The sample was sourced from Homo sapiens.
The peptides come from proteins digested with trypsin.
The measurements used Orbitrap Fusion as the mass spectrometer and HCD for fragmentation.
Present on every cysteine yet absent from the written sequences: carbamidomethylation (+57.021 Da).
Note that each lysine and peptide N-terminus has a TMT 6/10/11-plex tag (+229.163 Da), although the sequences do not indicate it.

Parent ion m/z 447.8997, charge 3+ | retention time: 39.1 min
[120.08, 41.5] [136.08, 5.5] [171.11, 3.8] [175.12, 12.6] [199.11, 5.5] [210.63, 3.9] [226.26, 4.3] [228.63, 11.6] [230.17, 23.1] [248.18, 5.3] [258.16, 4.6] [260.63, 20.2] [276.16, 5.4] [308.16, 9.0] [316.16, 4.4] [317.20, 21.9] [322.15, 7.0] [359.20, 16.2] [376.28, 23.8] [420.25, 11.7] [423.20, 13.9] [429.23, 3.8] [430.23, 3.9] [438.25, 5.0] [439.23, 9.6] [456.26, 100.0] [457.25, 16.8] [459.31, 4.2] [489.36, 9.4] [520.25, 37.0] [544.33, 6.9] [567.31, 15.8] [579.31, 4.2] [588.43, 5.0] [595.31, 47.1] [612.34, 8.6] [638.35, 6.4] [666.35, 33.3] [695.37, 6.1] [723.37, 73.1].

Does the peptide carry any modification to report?
Yes, namely oxidation on M9.

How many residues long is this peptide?
Length: 10 residues.

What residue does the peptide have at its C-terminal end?
That is arginine (R).

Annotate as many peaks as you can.
120.08 imm F
171.11 PT-CO internal
175.12 y1
199.11 PT internal
228.63 y4-CH4SO²⁺
230.17 whole tag
258.16 y2-CH4SO
260.63 y4²⁺
317.20 b1
322.15 y2
359.20 y3-CH4SO
420.25 a2
423.20 y3
430.23 b2-H2O
456.26 y4-CH4SO
520.25 y4
567.31 a3
595.31 b3
612.34 y6-CH4SO
638.35 a4
666.35 b4
695.37 a5
723.37 b5

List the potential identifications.
SMFAGVPTM(+15.99)R
Confidence in the match: near certain, 99%

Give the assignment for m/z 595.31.
You are looking at b3 at m/z 595.31, which corresponds to the first 3 residues (SMF), charge 1+.

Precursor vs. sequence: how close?
m/z calculated: 447.9001. Resulting error: -0.8 ppm.

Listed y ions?
y1, y2, y3 and y4.

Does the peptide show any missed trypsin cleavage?
It has none.